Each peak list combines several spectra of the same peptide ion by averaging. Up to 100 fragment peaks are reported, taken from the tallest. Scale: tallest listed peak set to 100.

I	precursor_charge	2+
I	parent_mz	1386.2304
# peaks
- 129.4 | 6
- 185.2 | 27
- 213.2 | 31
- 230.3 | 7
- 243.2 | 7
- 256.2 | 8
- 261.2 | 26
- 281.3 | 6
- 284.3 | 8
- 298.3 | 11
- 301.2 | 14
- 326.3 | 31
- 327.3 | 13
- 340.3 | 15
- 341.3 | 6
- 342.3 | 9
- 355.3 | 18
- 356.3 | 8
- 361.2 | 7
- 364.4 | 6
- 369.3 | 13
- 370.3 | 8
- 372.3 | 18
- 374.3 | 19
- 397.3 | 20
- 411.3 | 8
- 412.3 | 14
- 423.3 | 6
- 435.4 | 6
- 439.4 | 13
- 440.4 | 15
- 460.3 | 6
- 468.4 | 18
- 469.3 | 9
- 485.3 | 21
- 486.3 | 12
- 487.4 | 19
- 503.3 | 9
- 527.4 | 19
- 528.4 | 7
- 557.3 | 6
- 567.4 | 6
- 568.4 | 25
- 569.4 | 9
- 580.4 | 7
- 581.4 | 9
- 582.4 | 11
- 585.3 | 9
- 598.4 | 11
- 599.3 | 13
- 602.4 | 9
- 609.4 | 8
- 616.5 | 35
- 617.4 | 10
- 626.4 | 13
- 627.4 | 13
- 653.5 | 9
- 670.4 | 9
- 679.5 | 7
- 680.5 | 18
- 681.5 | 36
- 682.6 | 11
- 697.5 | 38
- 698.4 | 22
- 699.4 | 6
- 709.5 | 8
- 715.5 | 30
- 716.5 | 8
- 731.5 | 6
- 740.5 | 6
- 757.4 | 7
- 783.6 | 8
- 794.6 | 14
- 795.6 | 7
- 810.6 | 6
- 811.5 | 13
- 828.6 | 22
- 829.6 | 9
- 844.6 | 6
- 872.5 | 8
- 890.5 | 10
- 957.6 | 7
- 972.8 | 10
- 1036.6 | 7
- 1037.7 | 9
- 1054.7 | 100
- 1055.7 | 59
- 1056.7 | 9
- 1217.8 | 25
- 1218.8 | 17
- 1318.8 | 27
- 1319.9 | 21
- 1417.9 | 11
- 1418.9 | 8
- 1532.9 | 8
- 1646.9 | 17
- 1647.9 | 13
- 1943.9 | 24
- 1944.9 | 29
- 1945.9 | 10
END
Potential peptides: {"VILAANDMPSINDVTYPELVEIINK": "99%"}
Modifications: none; Formula: C124H203N29O40S; Theoretical neutral mass: 2770.4463 Da; Intensity explained: 59%
Labelled peaks:
185.2,a(2)+
213.2,b(2)+
243.2,y(2)-H2O+
261.2,y(2)+
298.3,a(3)+
326.3,b(3)+
369.3,a(4)+
374.3,y(3)+
397.3,b(4)+
440.4,a(5)+
468.4,b(5)+
487.4,y(4)+
582.4,b(6)+
598.4,y(5)-H2O+
599.3,y(5)-NH3+
616.5,y(5)+
617.4,y(5)+ isotope
679.5,b(7)-H2O+
680.5,b(7)-NH3+
697.5,b(7)+
709.5,y(12)++
715.5,y(6)+
716.5,y(6)+ isotope
811.5,b(8)-NH3+
828.6,y(7)+ or b(8)+
957.6,y(8)+
972.8,y(17)++
1036.6,y(9)-H2O+
1037.7,y(9)-NH3+
1054.7,y(9)+
1055.7,y(9)+ isotope
1217.8,y(10)+
1218.8,y(10)+ isotope
1318.8,y(11)+
1319.9,y(11)+ isotope
1417.9,y(12)+
1418.9,y(12)+ isotope
1532.9,y(13)+
1646.9,y(14)+
1647.9,y(14)+ isotope
1943.9,b(18)+
1944.9,b(18)+ isotope

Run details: Taxonomy: Zea mays. Fragmentation type: HCD. Fragment m/z values are accurate only to about 0.5.